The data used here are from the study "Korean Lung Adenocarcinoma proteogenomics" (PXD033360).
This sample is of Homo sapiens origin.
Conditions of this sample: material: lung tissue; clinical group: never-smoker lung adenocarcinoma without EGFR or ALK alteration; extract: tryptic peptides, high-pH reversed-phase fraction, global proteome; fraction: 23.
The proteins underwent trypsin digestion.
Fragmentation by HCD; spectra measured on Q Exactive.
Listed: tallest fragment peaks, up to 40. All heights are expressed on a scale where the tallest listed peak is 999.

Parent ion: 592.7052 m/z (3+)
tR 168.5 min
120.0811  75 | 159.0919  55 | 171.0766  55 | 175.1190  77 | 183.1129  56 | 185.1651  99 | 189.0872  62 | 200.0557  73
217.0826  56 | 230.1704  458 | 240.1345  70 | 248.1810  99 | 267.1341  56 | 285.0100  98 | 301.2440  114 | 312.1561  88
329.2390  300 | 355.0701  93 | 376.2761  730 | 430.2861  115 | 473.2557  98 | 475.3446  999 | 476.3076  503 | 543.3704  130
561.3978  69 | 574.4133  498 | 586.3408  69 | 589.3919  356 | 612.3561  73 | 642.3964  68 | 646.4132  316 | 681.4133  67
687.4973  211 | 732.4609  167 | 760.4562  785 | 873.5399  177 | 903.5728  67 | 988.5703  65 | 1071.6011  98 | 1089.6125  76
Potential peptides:
1. [TMT6plex]-VFIGNLN[Deamidated]TLVVK[TMT6plex], 99%
Elemental formula: C78[13C]8H144N16[15N]2O21 | Monoisotopic mass: 1775.0963 Da | Error: -1.4 ppm | Cleavages seen: 11 of 11 | Precursor neutral mass: 1775.094 Da | Residues whose order the peaks leave open: none
Interpreted peaks:
120.0811  75 "imm. F" | 159.0919  55 "?" | 171.0766  55 "?" | 175.1190  77 "?" | 183.1129  56 "?" | 185.1651  99 "?" | 189.0872  62 "internal N[Deamidated]T-CO" | 200.0557  73 "?"
217.0826  56 "internal N[Deamidated]T" | 230.1704  458 "intact tag" | 240.1345  70 "?" | 248.1810  99 "?" | 267.1341  56 "?" | 285.0100  98 "?" | 301.2440  114 "a1" | 312.1561  88 "?"
329.2390  300 "b1" | 355.0701  93 "?" | 376.2761  730 "y1" | 430.2861  115 "?" | 473.2557  98 "?" | 475.3446  999 "y2" | 476.3076  503 "b2" | 543.3704  130 "?"
561.3978  69 "a3" | 574.4133  498 "y3" | 586.3408  69 "?" | 589.3919  356 "b3" | 612.3561  73 "?" | 642.3964  68 "y10-NH3(2+)" | 646.4132  316 "b4" | 681.4133  67 "?"
687.4973  211 "y4" | 732.4609  167 "a5" | 760.4562  785 "b5" | 873.5399  177 "b6" | 903.5728  67 "y6" | 988.5703  65 "b7" | 1071.6011  98 "b8-H2O" | 1089.6125  76 "b8"